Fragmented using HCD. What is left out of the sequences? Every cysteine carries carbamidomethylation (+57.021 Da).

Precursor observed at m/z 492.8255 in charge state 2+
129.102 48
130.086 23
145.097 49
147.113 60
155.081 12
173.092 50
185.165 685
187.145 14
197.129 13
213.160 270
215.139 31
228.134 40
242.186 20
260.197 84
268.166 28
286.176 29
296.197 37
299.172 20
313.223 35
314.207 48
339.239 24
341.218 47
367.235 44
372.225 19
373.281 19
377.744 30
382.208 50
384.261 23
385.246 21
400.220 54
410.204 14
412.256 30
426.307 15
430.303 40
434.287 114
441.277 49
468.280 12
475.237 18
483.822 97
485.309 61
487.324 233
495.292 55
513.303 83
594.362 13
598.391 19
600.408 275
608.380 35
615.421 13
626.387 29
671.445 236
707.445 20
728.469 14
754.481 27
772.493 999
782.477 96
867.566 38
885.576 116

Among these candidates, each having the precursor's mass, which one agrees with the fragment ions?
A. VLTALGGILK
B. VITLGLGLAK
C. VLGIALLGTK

Which one? A, VLTALGGILK. Ion types: b and y; matched: 12 for A, 6 for B and 4 for C.

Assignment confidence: confident
Peaks accounted for: y8 = 772.493 | a2 = 185.165 | y6 = 600.408 | b2 = 213.160 | y7 = 671.445 | y5 = 487.324 | y9 = 885.576 | y9-18^2 = 434.287 | prec-18^2 = 483.822 | y2 = 260.197 | y1 = 147.113 | int TA = 173.092 | int TA-28 = 145.097 | b3 = 314.207 | y1-18 = 129.102 | int LGGI = 341.218 | b4-18 = 367.235 | int LGG = 228.134 | y4 = 430.303 | y9-18 = 867.566 | b3-18 = 296.197 | int LT = 215.139 | y8-18^2 = 377.744 | int LTA = 286.176 | int LTA-18 = 268.166 | y8-18 = 754.481 | y1-17 = 130.086 | b4 = 385.246 | y2-18 = 242.186 | b8-18 = 707.445 | int ALGG = 299.172 | y3 = 373.281 | int LT-28 = 187.145 | b7-18 = 594.362 | int LT-18 = 197.129 | int TA-18 = 155.081